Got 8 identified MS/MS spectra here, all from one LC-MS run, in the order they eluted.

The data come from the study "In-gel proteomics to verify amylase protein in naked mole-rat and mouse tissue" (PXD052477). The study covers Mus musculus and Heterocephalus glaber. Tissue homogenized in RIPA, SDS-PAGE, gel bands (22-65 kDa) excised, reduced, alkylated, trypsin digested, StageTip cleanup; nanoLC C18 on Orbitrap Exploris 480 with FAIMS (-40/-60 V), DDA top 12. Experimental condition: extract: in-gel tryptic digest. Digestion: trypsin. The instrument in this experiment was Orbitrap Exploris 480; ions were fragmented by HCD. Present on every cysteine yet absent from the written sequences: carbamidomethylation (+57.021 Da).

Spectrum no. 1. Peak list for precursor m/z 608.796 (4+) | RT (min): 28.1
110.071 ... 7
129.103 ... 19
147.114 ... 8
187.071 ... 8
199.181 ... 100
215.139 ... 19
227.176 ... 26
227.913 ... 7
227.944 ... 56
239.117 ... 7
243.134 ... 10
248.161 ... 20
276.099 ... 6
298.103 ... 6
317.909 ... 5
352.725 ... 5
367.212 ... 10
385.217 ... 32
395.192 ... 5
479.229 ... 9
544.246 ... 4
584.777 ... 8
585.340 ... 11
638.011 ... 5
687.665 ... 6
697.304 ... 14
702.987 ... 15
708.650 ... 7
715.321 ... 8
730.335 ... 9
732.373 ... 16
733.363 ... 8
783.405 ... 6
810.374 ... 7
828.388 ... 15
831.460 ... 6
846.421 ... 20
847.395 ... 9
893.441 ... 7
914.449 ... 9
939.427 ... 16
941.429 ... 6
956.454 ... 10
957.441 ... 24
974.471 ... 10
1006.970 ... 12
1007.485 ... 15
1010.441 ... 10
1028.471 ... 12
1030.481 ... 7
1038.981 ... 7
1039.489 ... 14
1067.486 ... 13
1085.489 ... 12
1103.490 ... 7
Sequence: LLEGEENRLEAGM(+15.99)QNM(+15.99)SIHTK (90%)
From protein: Keratin, type II cytoskeletal 8 (Krt8, G5BJ39)
Assignments: 147.114 is y1; 248.161 is y2; 385.217 is y3; 585.340 is y5; 732.373 is y6; 846.421 is y7; 974.471 is y8; 1038.981 is y18++; 1103.490 is y19++; 227.176 is b2; 129.103 is y1-H2O; 367.212 is y3-H2O; 828.388 is y7-H2O; 956.454 is y8-H2O; 957.441 is y8-NH3; 479.229 is y8-NH3++; 1030.481 is y18-NH3++; 199.181 is a2; 187.071 is int EG; 215.139 is int LE-CO; 239.117 is int HT; 243.134 is int LE; 110.071 is imm(H); 1039.489 is y18++ isotope

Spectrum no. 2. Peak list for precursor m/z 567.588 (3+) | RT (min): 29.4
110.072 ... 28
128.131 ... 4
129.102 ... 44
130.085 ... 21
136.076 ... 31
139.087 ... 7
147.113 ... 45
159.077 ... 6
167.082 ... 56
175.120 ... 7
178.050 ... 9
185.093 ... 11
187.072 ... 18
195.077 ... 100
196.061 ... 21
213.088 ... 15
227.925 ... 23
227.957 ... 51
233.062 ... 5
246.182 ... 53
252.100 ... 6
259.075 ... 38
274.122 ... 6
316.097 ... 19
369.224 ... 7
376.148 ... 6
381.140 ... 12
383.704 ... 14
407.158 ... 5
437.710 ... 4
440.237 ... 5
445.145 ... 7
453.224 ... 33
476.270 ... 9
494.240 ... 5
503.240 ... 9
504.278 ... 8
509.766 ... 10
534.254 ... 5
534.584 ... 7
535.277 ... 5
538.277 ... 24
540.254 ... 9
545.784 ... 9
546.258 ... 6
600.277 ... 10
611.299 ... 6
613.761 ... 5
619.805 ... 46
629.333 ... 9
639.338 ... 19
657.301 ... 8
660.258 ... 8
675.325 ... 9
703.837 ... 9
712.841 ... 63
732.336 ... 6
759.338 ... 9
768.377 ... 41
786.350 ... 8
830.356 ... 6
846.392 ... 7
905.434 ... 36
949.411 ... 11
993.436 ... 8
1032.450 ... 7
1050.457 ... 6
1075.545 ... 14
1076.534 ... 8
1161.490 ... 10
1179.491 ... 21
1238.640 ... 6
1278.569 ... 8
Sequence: EM(+15.99)GEYGLHEYTEVK (99%)
Assignments: 147.113 is y1; 246.182 is y2; 476.270 is y4; 639.338 is y5; 768.377 is y6; 905.434 is y7; 453.224 is y7++; 509.766 is y8++; 1075.545 is y9; 538.277 is y9++; 619.805 is y10++; 712.841 is y12++; 786.350 is y13++; 129.102 is y1-H2O; 130.085 is y1-NH3; 611.299 is y10-NH3++; 675.325 is y11-H2O++; 703.837 is y12-H2O++; 213.088 is b2-CH4SO; 259.075 is b2-H2O; 316.097 is b3-H2O; 445.145 is b4-H2O; 1161.490 is b10-CH4SO; 546.258 is prec-CH4SO+++; 159.077 is int GE-CO; 187.072 is int GE; 407.158 is int GEYG; 110.072 is imm(H); 136.076 is imm(Y)

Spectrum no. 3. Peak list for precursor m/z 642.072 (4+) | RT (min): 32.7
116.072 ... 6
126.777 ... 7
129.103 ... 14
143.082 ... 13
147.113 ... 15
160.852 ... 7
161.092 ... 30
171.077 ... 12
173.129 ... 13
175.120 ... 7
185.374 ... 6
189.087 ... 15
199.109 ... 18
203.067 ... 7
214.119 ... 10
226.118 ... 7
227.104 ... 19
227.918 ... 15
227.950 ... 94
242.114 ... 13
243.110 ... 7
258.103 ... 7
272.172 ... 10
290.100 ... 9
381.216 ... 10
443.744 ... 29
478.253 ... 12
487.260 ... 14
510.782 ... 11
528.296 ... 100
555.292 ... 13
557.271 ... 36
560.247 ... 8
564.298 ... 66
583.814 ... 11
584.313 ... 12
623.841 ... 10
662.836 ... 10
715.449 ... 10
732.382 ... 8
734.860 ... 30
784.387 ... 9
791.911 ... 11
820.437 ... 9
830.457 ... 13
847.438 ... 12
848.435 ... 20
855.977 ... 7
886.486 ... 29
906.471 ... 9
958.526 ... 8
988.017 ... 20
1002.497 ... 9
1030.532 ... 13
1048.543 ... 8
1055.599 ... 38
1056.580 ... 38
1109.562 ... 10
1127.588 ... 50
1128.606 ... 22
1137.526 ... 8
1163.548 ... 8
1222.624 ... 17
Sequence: TSSDSIYSRPGSSIPGSPGHTIYAK (90%)
Assignments: 147.113 is y1; 381.216 is y3; 886.486 is y8; 443.744 is y8++; 487.260 is y9++; 1030.532 is y10; 1127.588 is y11; 564.298 is y11++; 906.471 is y18++; 988.017 is y19++; 189.087 is b2; 129.103 is y1-H2O; 478.253 is y9-H2O++; 555.292 is y11-H2O++; 171.077 is b2-H2O; 161.092 is a2; 242.114 is int PGS; 290.100 is int SSD

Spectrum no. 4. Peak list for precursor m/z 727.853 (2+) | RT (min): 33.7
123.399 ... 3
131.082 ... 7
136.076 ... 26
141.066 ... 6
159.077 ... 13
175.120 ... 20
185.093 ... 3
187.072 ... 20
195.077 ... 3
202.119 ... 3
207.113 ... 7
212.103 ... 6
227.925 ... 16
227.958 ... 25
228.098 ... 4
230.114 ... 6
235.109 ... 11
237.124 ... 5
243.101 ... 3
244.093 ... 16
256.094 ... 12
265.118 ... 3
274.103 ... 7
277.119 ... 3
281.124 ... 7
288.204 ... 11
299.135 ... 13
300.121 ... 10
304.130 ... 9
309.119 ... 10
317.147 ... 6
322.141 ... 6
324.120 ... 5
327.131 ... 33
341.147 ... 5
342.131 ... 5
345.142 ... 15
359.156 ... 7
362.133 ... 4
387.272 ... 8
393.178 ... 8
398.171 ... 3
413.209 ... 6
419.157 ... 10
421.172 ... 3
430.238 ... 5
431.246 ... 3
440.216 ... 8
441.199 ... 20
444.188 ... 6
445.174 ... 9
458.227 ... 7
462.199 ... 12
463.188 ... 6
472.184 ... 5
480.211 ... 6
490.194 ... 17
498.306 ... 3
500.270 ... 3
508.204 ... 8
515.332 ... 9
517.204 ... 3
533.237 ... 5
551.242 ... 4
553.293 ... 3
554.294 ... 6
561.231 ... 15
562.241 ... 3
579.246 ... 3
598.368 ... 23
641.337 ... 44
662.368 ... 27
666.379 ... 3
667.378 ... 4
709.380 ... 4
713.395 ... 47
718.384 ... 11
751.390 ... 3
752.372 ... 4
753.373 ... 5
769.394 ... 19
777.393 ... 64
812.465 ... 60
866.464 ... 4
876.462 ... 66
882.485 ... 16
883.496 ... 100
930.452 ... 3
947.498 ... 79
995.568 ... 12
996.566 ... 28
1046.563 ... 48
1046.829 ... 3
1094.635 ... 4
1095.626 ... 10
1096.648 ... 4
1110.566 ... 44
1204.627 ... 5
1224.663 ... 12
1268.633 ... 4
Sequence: ADGTYAVDM(+15.99)QVLR (99%)
Assignments: 175.120 is y1; 288.204 is y2; 387.272 is y3; 515.332 is y4; 662.368 is y5; 777.393 is y6; 876.462 is y7; 947.498 is y8; 1110.566 is y9; 1268.633 is y11; 187.072 is b2; 244.093 is b3; 345.142 is b4; 508.204 is b5; 579.246 is b6; 498.306 is y4-NH3; 598.368 is y5-CH4SO; 713.395 is y6-CH4SO; 812.465 is y7-CH4SO; 883.496 is y8-CH4SO; 1046.563 is y9-CH4SO; 1204.627 is y11-CH4SO; 327.131 is b4-H2O; 490.194 is b5-H2O; 561.231 is b6-H2O; 159.077 is a2; 317.147 is a4; 480.211 is a5; 256.094 is int DGT-H2O; 274.103 is int DGT; 304.130 is int GTY-H2O; 322.141 is int GTY; 393.178 is int GTYA; 136.076 is imm(Y)
Probably mixed in: QTEVLLQPNPSAR (2+, m/z 726.90): 230.114 is b2; 359.156 is b3; 458.227 is b4; 641.337 is y6; 769.394 is y7; 882.485 is y8; 995.568 is y9; 1094.635 is y10

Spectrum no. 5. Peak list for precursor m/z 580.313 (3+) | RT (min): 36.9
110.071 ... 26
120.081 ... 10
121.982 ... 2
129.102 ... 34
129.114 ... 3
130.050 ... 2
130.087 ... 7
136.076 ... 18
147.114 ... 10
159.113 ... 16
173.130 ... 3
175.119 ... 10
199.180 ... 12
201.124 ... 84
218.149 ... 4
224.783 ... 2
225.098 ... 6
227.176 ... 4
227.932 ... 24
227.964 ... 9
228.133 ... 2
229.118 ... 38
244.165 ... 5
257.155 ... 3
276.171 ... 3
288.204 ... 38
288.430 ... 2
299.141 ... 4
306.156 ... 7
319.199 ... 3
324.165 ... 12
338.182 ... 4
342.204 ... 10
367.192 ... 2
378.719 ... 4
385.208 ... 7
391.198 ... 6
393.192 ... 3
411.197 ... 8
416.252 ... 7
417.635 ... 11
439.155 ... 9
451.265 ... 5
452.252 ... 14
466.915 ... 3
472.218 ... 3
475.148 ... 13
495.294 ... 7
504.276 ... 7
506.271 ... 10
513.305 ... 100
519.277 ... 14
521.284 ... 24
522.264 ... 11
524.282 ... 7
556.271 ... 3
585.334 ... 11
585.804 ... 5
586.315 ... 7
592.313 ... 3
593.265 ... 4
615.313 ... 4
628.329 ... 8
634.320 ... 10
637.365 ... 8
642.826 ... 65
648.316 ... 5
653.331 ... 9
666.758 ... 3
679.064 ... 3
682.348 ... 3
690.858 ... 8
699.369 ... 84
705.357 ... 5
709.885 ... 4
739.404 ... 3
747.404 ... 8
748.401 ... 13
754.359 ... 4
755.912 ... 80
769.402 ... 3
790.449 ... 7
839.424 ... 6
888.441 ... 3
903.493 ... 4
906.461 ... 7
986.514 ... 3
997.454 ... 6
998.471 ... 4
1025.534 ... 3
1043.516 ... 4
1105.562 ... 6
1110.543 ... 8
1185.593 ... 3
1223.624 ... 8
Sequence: DLLINEHRYPAEIR (99%)
From protein: 5'-nucleotidase domain-containing protein 3 (Nt5dc3, A0AAX6QVM3)
Assignments: 175.119 is y1; 288.204 is y2; 585.334 is y5; 748.401 is y6; 521.284 is y8++; 585.804 is y9++; 642.826 is y10++; 699.369 is y11++; 755.912 is y12++; 504.276 is y12+++; 229.118 is b2; 342.204 is b3; 634.320 is y10-NH3++; 690.858 is y11-NH3++; 747.404 is y12-NH3++; 653.331 is b11-NH3++; 201.124 is a2; 199.180 is int LL-CO; 227.176 is int LL; 228.133 is int IN; 110.071 is imm(H); 129.114 is imm(R); 136.076 is imm(Y)
Probably mixed in: SVHSLISDFKDPPTAK (3+, m/z 581.31): 147.114 is y1; 218.149 is y2; 319.199 is y3; 324.165 is b3; 411.197 is b4; 416.252 is y4; 513.305 is y5; 524.282 is b5; 628.329 is y6; 637.365 is b6; 839.424 is b8; 903.493 is y8

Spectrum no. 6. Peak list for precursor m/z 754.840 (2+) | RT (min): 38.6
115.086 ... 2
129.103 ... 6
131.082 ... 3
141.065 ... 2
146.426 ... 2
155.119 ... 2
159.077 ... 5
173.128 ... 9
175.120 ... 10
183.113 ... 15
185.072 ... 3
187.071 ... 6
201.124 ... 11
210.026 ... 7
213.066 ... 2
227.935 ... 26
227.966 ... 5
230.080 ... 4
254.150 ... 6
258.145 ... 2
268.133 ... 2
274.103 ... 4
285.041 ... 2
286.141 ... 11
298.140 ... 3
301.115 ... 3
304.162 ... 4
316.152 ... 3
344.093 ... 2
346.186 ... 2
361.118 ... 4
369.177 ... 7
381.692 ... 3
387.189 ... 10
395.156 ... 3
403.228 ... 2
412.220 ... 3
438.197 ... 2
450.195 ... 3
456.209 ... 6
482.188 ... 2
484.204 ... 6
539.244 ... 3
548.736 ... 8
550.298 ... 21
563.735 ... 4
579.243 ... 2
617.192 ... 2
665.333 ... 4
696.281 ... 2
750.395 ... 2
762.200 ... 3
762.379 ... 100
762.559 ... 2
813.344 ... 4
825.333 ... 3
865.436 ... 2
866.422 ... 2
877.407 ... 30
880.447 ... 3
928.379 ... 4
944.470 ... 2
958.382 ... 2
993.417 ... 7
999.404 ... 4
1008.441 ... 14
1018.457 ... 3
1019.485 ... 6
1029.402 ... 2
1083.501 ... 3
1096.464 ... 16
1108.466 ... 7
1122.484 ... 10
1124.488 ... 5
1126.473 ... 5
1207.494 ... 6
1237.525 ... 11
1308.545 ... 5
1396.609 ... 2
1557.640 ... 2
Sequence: LSADNMDPDFVER (99%)
Assignments: 175.120 is y1; 304.162 is y2; 403.228 is y3; 550.298 is y4; 665.333 is y5; 762.379 is y6; 381.692 is y6++; 877.407 is y7; 1008.441 is y8; 1122.484 is y9; 1237.525 is y10; 1308.545 is y11; 201.124 is b2; 387.189 is b4; 183.113 is b2-H2O; 254.150 is b3-H2O; 369.177 is b4-H2O; 484.204 is b5-NH3; 173.128 is a2; 131.082 is int SA-CO; 141.065 is int SA-H2O; 159.077 is int SA; 187.071 is int AD; 274.103 is int SAD; 301.115 is int ADN; 361.118 is int DNM

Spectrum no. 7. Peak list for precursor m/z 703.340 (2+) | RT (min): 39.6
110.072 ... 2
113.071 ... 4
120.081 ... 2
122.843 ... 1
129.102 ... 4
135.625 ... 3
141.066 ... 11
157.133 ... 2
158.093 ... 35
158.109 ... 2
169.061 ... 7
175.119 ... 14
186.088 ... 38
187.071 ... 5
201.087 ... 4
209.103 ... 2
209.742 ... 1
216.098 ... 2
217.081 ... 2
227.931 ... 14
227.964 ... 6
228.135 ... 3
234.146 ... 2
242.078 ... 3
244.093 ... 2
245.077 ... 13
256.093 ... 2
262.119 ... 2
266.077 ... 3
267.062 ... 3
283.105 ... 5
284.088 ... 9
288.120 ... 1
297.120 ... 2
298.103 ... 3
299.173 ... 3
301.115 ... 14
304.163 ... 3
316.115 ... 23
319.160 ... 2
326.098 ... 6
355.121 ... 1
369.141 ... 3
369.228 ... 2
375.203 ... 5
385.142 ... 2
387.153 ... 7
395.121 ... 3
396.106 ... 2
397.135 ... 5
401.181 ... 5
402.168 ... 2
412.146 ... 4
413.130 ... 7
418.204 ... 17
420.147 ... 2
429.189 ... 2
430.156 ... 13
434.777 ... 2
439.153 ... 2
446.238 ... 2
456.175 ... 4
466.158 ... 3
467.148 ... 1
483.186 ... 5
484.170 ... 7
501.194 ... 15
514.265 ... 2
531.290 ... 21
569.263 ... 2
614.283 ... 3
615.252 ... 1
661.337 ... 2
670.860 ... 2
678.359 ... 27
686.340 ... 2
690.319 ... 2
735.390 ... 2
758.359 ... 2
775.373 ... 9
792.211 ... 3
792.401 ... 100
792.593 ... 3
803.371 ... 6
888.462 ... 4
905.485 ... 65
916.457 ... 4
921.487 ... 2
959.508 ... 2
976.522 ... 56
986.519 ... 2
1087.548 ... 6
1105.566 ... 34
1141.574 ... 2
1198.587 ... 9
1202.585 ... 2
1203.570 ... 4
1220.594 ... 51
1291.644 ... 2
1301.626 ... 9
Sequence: NADEAINFINER (99%)
Assignments: 175.119 is y1; 304.163 is y2; 418.204 is y3; 531.290 is y4; 678.359 is y5; 792.401 is y6; 905.485 is y7; 976.522 is y8; 1105.566 is y9; 1220.594 is y10; 186.088 is b2; 301.115 is b3; 430.156 is b4; 501.194 is b5; 614.283 is b6; 401.181 is y3-NH3; 514.265 is y4-NH3; 661.337 is y5-NH3; 775.373 is y6-NH3; 888.462 is y7-NH3; 1087.548 is y9-H2O; 1202.585 is y10-H2O; 1203.570 is y10-NH3; 169.061 is b2-NH3; 283.105 is b3-H2O; 284.088 is b3-NH3; 412.146 is b4-H2O; 413.130 is b4-NH3; 483.186 is b5-H2O; 484.170 is b5-NH3; 158.093 is a2; 187.071 is int AD; 201.087 is int EA; 216.098 is int NE-CO; 217.081 is int DE-CO; 228.135 is int IN; 244.093 is int NE; 245.077 is int DE; 262.119 is int NF; 298.103 is int ADE-H2O; 299.173 is int AIN; 316.115 is int ADE; 375.203 is int INF; 387.153 is int ADEA; 446.238 is int AINF; 120.081 is imm(F)

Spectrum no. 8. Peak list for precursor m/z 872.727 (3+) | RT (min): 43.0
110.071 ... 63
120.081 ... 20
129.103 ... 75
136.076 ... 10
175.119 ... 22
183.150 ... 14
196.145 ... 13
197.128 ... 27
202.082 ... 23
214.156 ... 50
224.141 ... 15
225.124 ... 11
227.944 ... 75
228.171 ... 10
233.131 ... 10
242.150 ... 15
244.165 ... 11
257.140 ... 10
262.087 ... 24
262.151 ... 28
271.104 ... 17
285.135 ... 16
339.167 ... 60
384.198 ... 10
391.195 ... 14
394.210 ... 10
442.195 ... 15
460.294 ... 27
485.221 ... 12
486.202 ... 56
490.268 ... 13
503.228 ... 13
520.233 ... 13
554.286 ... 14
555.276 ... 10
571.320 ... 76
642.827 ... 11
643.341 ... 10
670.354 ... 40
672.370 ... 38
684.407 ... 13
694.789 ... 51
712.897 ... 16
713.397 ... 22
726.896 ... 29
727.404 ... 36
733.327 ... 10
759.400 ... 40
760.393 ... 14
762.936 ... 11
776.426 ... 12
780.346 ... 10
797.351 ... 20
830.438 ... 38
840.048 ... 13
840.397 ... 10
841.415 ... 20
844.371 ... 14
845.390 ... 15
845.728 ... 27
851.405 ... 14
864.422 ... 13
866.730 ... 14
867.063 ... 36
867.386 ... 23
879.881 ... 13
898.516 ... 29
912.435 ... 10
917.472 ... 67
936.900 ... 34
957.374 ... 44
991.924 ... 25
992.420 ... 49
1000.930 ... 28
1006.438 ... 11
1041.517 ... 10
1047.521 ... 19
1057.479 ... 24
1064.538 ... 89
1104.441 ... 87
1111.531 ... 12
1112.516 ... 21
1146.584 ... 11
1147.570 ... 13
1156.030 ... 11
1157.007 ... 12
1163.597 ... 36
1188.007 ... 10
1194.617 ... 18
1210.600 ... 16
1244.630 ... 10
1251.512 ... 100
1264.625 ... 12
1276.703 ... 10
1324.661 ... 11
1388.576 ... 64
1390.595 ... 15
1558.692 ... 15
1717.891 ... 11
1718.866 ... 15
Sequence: QLNM(+15.99)IQNAEAVHFFCNYEESR (99%)
Assignments: 175.119 is y1; 262.151 is y2; 391.195 is y3; 520.233 is y4; 797.351 is y6; 957.374 is y7; 1104.441 is y8; 1251.512 is y9; 1388.576 is y10; 694.789 is y10++; 1558.692 is y12; 844.371 is y13++; 879.881 is y14++; 936.900 is y15++; 1000.930 is y16++; 1057.479 is y17++; 1188.007 is y19++; 242.150 is b2; 503.228 is b4; 991.924 is y16-H2O++; 992.420 is y16-NH3++; 224.141 is b2-H2O; 225.124 is b2-NH3; 339.167 is b3-NH3; 485.221 is b4-H2O; 486.202 is b4-NH3; 840.397 is b7-H2O; 912.435 is b8-NH3; 1111.531 is b10-H2O; 1112.516 is b10-NH3; 1210.600 is b11-H2O; 214.156 is a2; 866.730 is prec-H2O+++; 257.140 is int HF-CO; 262.087 is int NM(+15.99); 285.135 is int HF; 110.071 is imm(H); 120.081 is imm(F); 136.076 is imm(Y); 867.063 is prec-H2O+++ isotope
Probably mixed in: KVTSVVFHPSQELVFSASPDATIR (3+, m/z 872.46): 228.171 is b2; 672.370 is y6; 759.400 is y7; 830.438 is y8; 898.516 is b8; 917.472 is y9; 1064.538 is y10